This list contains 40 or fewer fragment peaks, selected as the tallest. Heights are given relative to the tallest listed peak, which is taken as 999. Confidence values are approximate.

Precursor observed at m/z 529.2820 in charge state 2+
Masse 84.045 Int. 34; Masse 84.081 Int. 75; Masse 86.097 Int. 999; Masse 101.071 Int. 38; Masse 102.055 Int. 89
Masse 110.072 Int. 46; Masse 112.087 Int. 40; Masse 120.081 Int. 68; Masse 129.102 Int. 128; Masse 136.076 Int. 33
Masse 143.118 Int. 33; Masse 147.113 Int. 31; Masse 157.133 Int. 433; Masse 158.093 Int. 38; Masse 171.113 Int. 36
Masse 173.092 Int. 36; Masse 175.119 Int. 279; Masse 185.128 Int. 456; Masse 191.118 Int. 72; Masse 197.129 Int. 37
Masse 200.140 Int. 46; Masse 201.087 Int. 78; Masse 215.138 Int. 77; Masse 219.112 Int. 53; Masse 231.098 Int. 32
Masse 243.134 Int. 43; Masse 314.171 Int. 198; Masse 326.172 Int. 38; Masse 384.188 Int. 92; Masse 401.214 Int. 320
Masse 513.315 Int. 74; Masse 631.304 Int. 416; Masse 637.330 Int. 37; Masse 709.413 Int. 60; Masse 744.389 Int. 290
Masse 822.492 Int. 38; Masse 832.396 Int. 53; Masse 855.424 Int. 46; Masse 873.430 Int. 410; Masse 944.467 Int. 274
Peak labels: 175.12 y1; 401.21 y3; 631.30 y5; 744.39 y6; 873.43 y7; 944.47 y8; 185.13 b2; 314.17 b3; 158.09 y1-NH3; 384.19 y3-NH3; 855.42 y7-H2O; 157.13 a2; 173.09 internal-AE-CO; 197.13 internal-LT-H2O; 201.09 internal-AE; 215.14 internal-LT; 231.10 internal-TE; 243.13 internal-EL; 84.05 imm. E-H2O; 86.10 imm. L/I; 102.06 imm. E; 112.09 imm. R-NH3
What it could be:
1. IAELTEPER (99%)
Formula: C45H76N12O17
Precursor mass error: +4.1 ppm
Matched intensity: 83%
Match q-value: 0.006
Observed mass: 1056.549 Da
Residues the ladder does not order: T5-E6, P7-E8

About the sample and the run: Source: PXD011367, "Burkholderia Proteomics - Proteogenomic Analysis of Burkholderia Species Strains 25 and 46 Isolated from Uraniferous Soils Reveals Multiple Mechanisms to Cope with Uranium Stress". The material is from Burkholderia sp. H5.7(2011). Two Burkholderia strains isolated from uranium-contaminated soil were grown in microcosms with or without uranyl nitrate to study how they cope with uranium stress. Cell proteomes from treated and untreated cultures at day 1, the time of maximum uranium depletion, were compared by label-free shotgun proteomics alongside genome sequencing. Experimental condition: strain: SRS-46; genome: SAMN08567954; material: cells; treatment: uranyl nitrate; dose: 1000 µM uranium; time: 1 day; medium: 4 M medium with 0.04% yeast extract. Digest: trypsin. Spectra from Q Exactive.